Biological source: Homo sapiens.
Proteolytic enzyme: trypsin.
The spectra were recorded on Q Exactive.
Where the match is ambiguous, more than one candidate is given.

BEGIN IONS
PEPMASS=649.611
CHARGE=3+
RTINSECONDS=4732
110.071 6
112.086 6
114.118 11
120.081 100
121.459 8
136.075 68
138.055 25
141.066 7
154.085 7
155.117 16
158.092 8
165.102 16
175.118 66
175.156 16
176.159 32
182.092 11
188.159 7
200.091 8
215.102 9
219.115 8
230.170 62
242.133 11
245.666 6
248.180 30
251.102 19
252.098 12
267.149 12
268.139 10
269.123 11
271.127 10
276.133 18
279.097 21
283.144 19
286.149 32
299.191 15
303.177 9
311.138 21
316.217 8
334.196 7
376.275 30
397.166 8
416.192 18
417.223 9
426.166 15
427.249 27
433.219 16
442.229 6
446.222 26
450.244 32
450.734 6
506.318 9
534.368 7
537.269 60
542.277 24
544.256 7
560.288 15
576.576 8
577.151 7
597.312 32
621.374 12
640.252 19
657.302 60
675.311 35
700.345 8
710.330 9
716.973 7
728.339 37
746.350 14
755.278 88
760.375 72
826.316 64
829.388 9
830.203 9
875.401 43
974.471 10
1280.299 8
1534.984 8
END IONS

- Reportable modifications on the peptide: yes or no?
  Yes, this peptide carries a TMT 6/10/11-plex tag on the N-terminus, phosphorylation on S1 and oxidation on M6.

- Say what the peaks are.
  m/z 175.118: y1
m/z 303.177: y2
m/z 450.244: y3
m/z 597.312: y4
m/z 760.375: y5
m/z 875.401: y6
m/z 974.471: y7
m/z 397.166: b1
m/z 640.252: b3
m/z 755.278: b4
m/z 826.316: b5
m/z 158.092: y1-17
m/z 286.149: y2-17
m/z 433.219: y3-17
m/z 427.249: b2-98
m/z 542.277: b3-98
m/z 657.302: b4-98
m/z 728.339: b5-98
m/z 215.102: internal VD
m/z 251.102: internal DY-28
m/z 276.133: internal FQ
m/z 279.097: internal DY
m/z 283.144: internal YF-28
m/z 311.138: internal YF
m/z 426.166: internal DYF
m/z 112.086: imm(R-17)
m/z 120.081: imm(F)
m/z 136.075: imm(Y)
m/z 230.170: intact tag

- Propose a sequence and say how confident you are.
  (+229.16)-S(+79.97)QDDAM(+15.99)VDYFFQR
Chance of being right: 99%
Next best: none found

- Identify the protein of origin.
  Pumilio homolog 1 (PUM1, Q14671), residues 75 to 87.